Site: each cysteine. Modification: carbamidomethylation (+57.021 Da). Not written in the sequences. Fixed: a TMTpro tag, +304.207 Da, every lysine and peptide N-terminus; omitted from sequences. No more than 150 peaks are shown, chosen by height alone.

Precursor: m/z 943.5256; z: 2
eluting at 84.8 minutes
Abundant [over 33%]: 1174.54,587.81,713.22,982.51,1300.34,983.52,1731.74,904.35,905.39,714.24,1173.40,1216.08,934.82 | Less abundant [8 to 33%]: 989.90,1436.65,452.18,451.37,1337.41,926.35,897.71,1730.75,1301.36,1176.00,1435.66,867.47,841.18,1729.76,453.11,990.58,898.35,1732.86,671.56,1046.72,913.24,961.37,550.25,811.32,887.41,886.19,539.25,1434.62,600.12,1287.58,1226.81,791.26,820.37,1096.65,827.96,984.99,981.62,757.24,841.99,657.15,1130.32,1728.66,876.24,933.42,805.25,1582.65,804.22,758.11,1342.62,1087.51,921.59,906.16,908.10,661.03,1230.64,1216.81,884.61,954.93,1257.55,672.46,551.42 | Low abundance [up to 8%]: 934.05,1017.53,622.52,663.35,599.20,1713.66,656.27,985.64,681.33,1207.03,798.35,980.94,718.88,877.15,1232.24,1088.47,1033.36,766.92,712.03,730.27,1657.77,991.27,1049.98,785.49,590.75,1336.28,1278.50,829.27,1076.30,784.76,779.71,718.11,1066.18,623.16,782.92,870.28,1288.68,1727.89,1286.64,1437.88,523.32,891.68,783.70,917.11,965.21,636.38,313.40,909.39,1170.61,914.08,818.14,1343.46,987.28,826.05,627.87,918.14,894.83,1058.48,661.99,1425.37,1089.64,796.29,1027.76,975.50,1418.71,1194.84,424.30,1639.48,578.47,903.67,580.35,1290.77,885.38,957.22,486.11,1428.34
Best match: FFGTFPGN[+0.9840]YVK
Match confidence: strong
PTMs: deamidation on N8
Molecular formula: C80[13C]14H134N14[15N]4O22
Bonds covered: 9 of 10
Order not fixed by the main ion series: P6-G7
Interpreted peaks: 424.30: a1 | 451.37: y1 | 452.18: b1 | 550.25: y2 | 599.20: b2 | 656.27: b3 | 713.22: y3 | 757.24: b4 | 811.32: y4-NH3 | 904.35: b5 | 934.82: parent-H2O^2 | 982.51: y6 | 1058.48: b7 | 1173.40: b8 | 1230.64: y8 | 1287.58: y9 | 1288.68: y9 iso1 | 1418.71: b10-NH3 | 1434.62: y10 | 1435.66: b10

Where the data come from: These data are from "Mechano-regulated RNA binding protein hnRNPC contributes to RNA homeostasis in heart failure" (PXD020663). The sample is from Homo sapiens. The protein sample was treated with trypsin for digestion. Data were collected with CID fragmentation on Orbitrap Fusion Lumos. Fragment m/z values are accurate only to about 0.5.